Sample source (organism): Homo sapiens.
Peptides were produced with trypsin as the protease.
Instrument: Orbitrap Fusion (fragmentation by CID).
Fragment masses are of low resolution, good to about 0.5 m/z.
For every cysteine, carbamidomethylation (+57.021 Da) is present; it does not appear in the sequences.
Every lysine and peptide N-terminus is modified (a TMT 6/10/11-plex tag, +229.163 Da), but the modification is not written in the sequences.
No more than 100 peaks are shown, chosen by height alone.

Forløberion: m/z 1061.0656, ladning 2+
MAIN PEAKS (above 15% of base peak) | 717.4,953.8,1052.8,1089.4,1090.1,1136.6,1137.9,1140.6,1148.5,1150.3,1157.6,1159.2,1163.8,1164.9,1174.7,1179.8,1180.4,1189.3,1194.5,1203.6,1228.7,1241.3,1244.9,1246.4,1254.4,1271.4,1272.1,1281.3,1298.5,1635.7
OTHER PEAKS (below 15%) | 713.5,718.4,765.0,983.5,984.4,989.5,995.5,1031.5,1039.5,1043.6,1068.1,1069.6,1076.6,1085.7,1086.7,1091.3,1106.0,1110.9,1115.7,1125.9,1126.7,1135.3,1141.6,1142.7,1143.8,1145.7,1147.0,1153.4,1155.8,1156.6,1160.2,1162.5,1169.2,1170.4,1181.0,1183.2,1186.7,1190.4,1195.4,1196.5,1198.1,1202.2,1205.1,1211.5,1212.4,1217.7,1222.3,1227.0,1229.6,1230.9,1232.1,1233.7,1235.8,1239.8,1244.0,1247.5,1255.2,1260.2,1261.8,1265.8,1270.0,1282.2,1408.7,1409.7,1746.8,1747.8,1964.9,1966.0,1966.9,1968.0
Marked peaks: 713.5 is b4, 995.5 is a6, 1136.6 is b7, 1233.7 is b8-NH3, 1261.8 is y8, 1408.7 is y9
Suggested sequence: TRPEFYLNSYMNK (90%)
Elemental formula: C91[13C]8H151N21[15N]2O26S
Calculated monoisotopic mass: 2120.1130 Da
Precursor error: +1.7 ppm
Intensity explained: 4%
Cleavages seen: 3 of 12
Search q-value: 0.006
Source protein: Collagen alpha-3(VI) chain (COL6A3, P12111)
Residues: 1076-1088
Protein's organism: Homo sapiens
Residues the ladder does not order: T1-E4, Y6-L7, N8-K13